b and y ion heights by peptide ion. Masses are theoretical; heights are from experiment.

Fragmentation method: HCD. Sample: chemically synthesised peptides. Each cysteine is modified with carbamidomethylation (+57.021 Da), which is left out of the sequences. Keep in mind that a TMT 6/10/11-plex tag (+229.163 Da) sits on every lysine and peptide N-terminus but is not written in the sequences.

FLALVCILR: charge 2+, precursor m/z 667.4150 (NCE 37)
[
mass 175.119 | I 100 | assignment y1
mass 288.203 | I 11 | assignment y2
mass 377.239 | I 74 | assignment b1
mass 401.287 | I 10 | assignment y3
mass 490.323 | I 47 | assignment b2
mass 561.360 | I 61 | assignment b3
mass 660.386 | I 19 | assignment y5
mass 674.444 | I 92 | assignment b4
mass 773.512 | I 100 | assignment b5
mass 844.507 | I 65 | assignment y7
mass 933.543 | I 71 | assignment b6
mass 957.591 | I 85 | assignment y8
mass 1046.627 | I 23 | assignment b7
]

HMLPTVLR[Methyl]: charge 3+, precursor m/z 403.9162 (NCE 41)
[
mass 184.118 | I 6 | assignment b1++
mass 189.135 | I 24 | assignment y1
mass 302.219 | I 5 | assignment y2
mass 367.229 | I 100 | assignment b1
mass 401.287 | I 7 | assignment y3
mass 498.270 | I 24 | assignment b2
mass 502.335 | I 18 | assignment y4
mass 599.388 | I 17 | assignment y5
mass 611.354 | I 1 | assignment b3
]

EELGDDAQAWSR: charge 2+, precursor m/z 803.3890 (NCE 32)
[
mass 175.119 | I 26 | assignment y1
mass 262.151 | I 8 | assignment y2
mass 359.213 | I 48 | assignment b1
mass 448.230 | I 8 | assignment y3
mass 488.255 | I 48 | assignment b2
mass 519.267 | I 10 | assignment y4
mass 601.339 | I 23 | assignment b3
mass 647.326 | I 4 | assignment y5
mass 658.361 | I 8 | assignment b4
mass 718.363 | I 100 | assignment y6
mass 773.388 | I 55 | assignment b5
mass 833.390 | I 56 | assignment y7
mass 888.415 | I 88 | assignment b6
mass 948.417 | I 4 | assignment y8
mass 959.452 | I 19 | assignment b7
mass 1005.438 | I 25 | assignment y9
mass 1087.510 | I 25 | assignment b8
mass 1118.522 | I 25 | assignment y10
mass 1158.548 | I 33 | assignment b9
mass 1247.565 | I 22 | assignment y11
mass 1344.627 | I 5 | assignment b10
mass 1431.659 | I 10 | assignment b11
]

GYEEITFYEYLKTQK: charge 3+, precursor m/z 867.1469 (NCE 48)
[
mass 287.192 | I 37 | assignment b1
mass 376.276 | I 37 | assignment y1
mass 450.255 | I 30 | assignment b2
mass 504.334 | I 16 | assignment y2
mass 579.298 | I 59 | assignment b3
mass 605.382 | I 22 | assignment y3
mass 708.340 | I 100 | assignment b4
mass 821.424 | I 29 | assignment b5
mass 922.472 | I 27 | assignment b6
mass 962.640 | I 5 | assignment y4
mass 1069.540 | I 9 | assignment b7
mass 1232.604 | I 4 | assignment b8
mass 1361.646 | I 3 | assignment b9
]

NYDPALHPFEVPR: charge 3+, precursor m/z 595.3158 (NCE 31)
[
mass 175.119 | I 3 | assignment y1
mass 272.172 | I 3 | assignment y2
mass 344.213 | I 1 | assignment b1
mass 371.240 | I 5 | assignment y3
mass 372.706 | I 14 | assignment y6++
mass 441.235 | I 12 | assignment y7++
mass 497.777 | I 1 | assignment y8++
mass 500.283 | I 6 | assignment y4
mass 507.276 | I 3 | assignment b2
mass 520.772 | I 12 | assignment b7++
mass 581.822 | I 34 | assignment y10++
mass 622.303 | I 57 | assignment b3
mass 647.351 | I 9 | assignment y5
mass 707.354 | I 3 | assignment b10++
mass 719.356 | I 1 | assignment b4
mass 744.404 | I 100 | assignment y6
mass 756.888 | I 2 | assignment b11++
mass 790.393 | I 25 | assignment b5
mass 881.463 | I 11 | assignment y7
mass 903.477 | I 44 | assignment b6
mass 994.547 | I 2 | assignment y8
mass 1040.536 | I 4 | assignment b7
]

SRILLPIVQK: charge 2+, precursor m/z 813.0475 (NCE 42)
[
mass 317.202 | I 9 | assignment b1
mass 376.276 | I 53 | assignment y1
mass 406.781 | I 4 | assignment b5++
mass 407.273 | I 1 | assignment y5++
mass 455.308 | I 16 | assignment b6++
mass 473.303 | I 30 | assignment b2
mass 504.334 | I 33 | assignment y2
mass 511.850 | I 6 | assignment b7++
mass 561.384 | I 3 | assignment b8++
mass 586.387 | I 9 | assignment b3
mass 603.403 | I 25 | assignment y3
mass 654.950 | I 2 | assignment y9++
mass 699.471 | I 13 | assignment b4
mass 716.487 | I 3 | assignment y4
mass 812.556 | I 20 | assignment b5
mass 813.540 | I 100 | assignment y5
mass 909.608 | I 3 | assignment b6
mass 926.624 | I 8 | assignment y6
mass 1022.692 | I 6 | assignment b7
mass 1039.708 | I 4 | assignment y7
mass 1121.761 | I 5 | assignment b8
mass 1152.792 | I 3 | assignment y8
mass 1249.819 | I 5 | assignment b9
]

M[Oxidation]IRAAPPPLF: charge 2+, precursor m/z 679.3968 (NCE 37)
[
mass 166.086 | I 10 | assignment y1
mass 279.170 | I 5 | assignment y2
mass 376.223 | I 17 | assignment y3
mass 377.206 | I 2 | assignment b1
mass 394.736 | I 16 | assignment b5++
mass 434.756 | I 11 | assignment y8++
mass 443.263 | I 75 | assignment b6++
mass 473.276 | I 85 | assignment y4
mass 491.789 | I 100 | assignment b7++
mass 540.315 | I 28 | assignment b8++
mass 570.329 | I 72 | assignment y5
mass 596.857 | I 19 | assignment b9++
mass 641.366 | I 3 | assignment y6
mass 646.391 | I 6 | assignment b3
mass 717.428 | I 5 | assignment b4
mass 788.465 | I 13 | assignment b5
mass 868.504 | I 8 | assignment y8
mass 885.518 | I 3 | assignment b6
mass 981.588 | I 12 | assignment y9
mass 982.571 | I 5 | assignment b7
]

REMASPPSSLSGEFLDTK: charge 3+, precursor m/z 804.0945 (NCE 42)
[
mass 193.639 | I 3 | assignment b1++
mass 258.161 | I 8 | assignment b2++
mass 323.681 | I 5 | assignment b3++
mass 359.199 | I 9 | assignment b4++
mass 376.276 | I 72 | assignment y1
mass 386.271 | I 11 | assignment b1
mass 402.715 | I 17 | assignment b5++
mass 451.242 | I 25 | assignment b6++
mass 477.323 | I 100 | assignment y2
mass 499.768 | I 17 | assignment b7++
mass 515.314 | I 6 | assignment b2
mass 543.284 | I 29 | assignment b8++
mass 586.800 | I 24 | assignment b9++
mass 592.350 | I 50 | assignment y3
mass 643.342 | I 8 | assignment b10++
mass 646.354 | I 9 | assignment b3
mass 686.858 | I 4 | assignment b11++
mass 705.434 | I 28 | assignment y4
mass 715.369 | I 4 | assignment b12++
mass 717.392 | I 8 | assignment b4
mass 779.890 | I 7 | assignment b13++
mass 804.424 | I 35 | assignment b5
mass 852.503 | I 16 | assignment y5
mass 981.545 | I 4 | assignment y6
mass 1038.567 | I 6 | assignment y7
mass 1125.599 | I 10 | assignment y8
mass 1172.593 | I 4 | assignment b9
]

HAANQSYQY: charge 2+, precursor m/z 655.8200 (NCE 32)
[
mass 182.081 | I 24 | assignment y1
mass 310.140 | I 30 | assignment y2
mass 312.177 | I 24 | assignment b4++
mass 367.229 | I 31 | assignment b1
mass 376.206 | I 74 | assignment b5++
mass 419.722 | I 70 | assignment b6++
mass 438.266 | I 31 | assignment b2
mass 501.254 | I 17 | assignment b7++
mass 509.303 | I 44 | assignment b3
mass 565.283 | I 17 | assignment b8++
mass 623.346 | I 83 | assignment b4
mass 751.405 | I 93 | assignment b5
mass 838.437 | I 100 | assignment b6
mass 1001.500 | I 89 | assignment b7
]

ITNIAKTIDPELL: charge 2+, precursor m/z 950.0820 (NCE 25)
[
mass 343.254 | I 3 | assignment b1
mass 471.281 | I 6 | assignment y4
mass 550.366 | I 2 | assignment b6++
mass 600.889 | I 2 | assignment b7++
mass 657.431 | I 5 | assignment b8++
mass 671.429 | I 2 | assignment b4
mass 714.945 | I 100 | assignment b9++
mass 742.466 | I 1 | assignment b5
mass 827.993 | I 7 | assignment b11++
mass 884.535 | I 11 | assignment b12++
mass 1428.883 | I 3 | assignment b9
]

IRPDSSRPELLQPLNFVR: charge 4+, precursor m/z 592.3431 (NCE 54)
[
mass 175.119 | I 100 | assignment y1
mass 250.181 | I 19 | assignment b2++
mass 274.187 | I 18 | assignment y2
mass 298.708 | I 2 | assignment b3++
mass 343.254 | I 42 | assignment b1
mass 347.872 | I 7 | assignment b7+++
mass 356.221 | I 78 | assignment b4++
mass 380.223 | I 6 | assignment b8+++
mass 399.737 | I 7 | assignment b5++
mass 421.256 | I 18 | assignment y3
mass 423.237 | I 48 | assignment b9+++
mass 443.253 | I 12 | assignment b6++
mass 460.931 | I 14 | assignment b10+++
mass 498.626 | I 6 | assignment b11+++
mass 521.304 | I 8 | assignment b7++
mass 535.299 | I 30 | assignment y4
mass 541.312 | I 8 | assignment b12+++
mass 569.830 | I 4 | assignment b8++
mass 596.408 | I 3 | assignment b3
mass 634.351 | I 28 | assignment b9++
mass 648.383 | I 22 | assignment y5
mass 649.372 | I 9 | assignment b15+++
mass 690.893 | I 9 | assignment b10++
mass 711.435 | I 32 | assignment b4
mass 745.436 | I 34 | assignment y6
mass 747.435 | I 10 | assignment b11++
mass 798.467 | I 6 | assignment b5
mass 873.494 | I 4 | assignment y7
mass 885.499 | I 16 | assignment b6
mass 986.578 | I 5 | assignment y8
mass 1325.758 | I 2 | assignment y11
]

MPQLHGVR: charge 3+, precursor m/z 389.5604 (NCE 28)
[
mass 175.119 | I 18 | assignment y1
mass 234.638 | I 75 | assignment y4++
mass 274.187 | I 4 | assignment y2
mass 291.180 | I 9 | assignment y5++
mass 331.209 | I 100 | assignment y3
mass 361.211 | I 77 | assignment b1
mass 403.735 | I 17 | assignment y7++
mass 418.736 | I 6 | assignment b5++
mass 447.247 | I 6 | assignment b6++
mass 458.263 | I 6 | assignment b2
mass 468.268 | I 99 | assignment y4
mass 496.781 | I 1 | assignment b7++
mass 581.352 | I 26 | assignment y5
mass 586.322 | I 75 | assignment b3
mass 699.406 | I 28 | assignment b4
mass 709.410 | I 3 | assignment y6
mass 806.463 | I 4 | assignment y7
]

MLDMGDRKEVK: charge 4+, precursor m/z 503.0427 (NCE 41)
[
mass 361.211 | I 24 | assignment b1
mass 373.253 | I 19 | assignment y5+++
mass 376.276 | I 24 | assignment y1
mass 411.596 | I 1 | assignment y6+++
mass 430.603 | I 2 | assignment y7+++
mass 469.261 | I 1 | assignment b8+++
mass 474.283 | I 88 | assignment y8+++
mass 475.344 | I 16 | assignment y2
mass 481.326 | I 20 | assignment y4++
mass 512.276 | I 3 | assignment b9+++
mass 512.625 | I 4 | assignment y9+++
mass 524.759 | I 3 | assignment b7++
mass 545.298 | I 1 | assignment b10+++
mass 550.320 | I 6 | assignment y10+++
mass 559.377 | I 3 | assignment y5++
mass 589.322 | I 100 | assignment b3
mass 604.387 | I 11 | assignment y3
mass 645.401 | I 2 | assignment y7++
mass 710.921 | I 4 | assignment y8++
mass 720.362 | I 4 | assignment b4
mass 768.434 | I 3 | assignment y9++
mass 777.384 | I 3 | assignment b5
mass 824.976 | I 4 | assignment y10++
mass 892.411 | I 9 | assignment b6
mass 1048.512 | I 1 | assignment b7
]

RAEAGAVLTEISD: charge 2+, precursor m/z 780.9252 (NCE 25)
[
mass 221.077 | I 8 | assignment y2
mass 334.161 | I 5 | assignment y3
mass 442.761 | I 3 | assignment b7++
mass 463.203 | I 2 | assignment y4
mass 499.303 | I 9 | assignment b8++
mass 549.827 | I 12 | assignment b9++
mass 564.251 | I 2 | assignment y5
mass 586.351 | I 2 | assignment b3
mass 614.348 | I 100 | assignment b10++
mass 657.388 | I 6 | assignment b4
mass 670.890 | I 92 | assignment b11++
mass 677.335 | I 2 | assignment y6
mass 714.410 | I 45 | assignment b5
mass 776.404 | I 1 | assignment y7
mass 785.447 | I 3 | assignment b6
mass 884.515 | I 6 | assignment b7
mass 997.599 | I 7 | assignment b8
mass 1098.647 | I 3 | assignment b9
mass 1227.689 | I 10 | assignment b10
mass 1340.774 | I 3 | assignment b11
]